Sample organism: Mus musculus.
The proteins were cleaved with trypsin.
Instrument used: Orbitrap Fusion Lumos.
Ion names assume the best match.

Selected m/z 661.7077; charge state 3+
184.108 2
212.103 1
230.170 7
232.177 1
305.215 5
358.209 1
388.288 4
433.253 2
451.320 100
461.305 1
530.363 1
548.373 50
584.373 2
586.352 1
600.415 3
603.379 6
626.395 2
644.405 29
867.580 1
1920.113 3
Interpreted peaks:
  644.405 b3 +(+304.21)-ELP
  626.395 b3-H2O
  305.215 tag ion
Candidate: (+304.21)-ELPDLEDLM(+15.99)K(+304.21)R
Certainty: 0.60
Not ruled out: something else (0.40)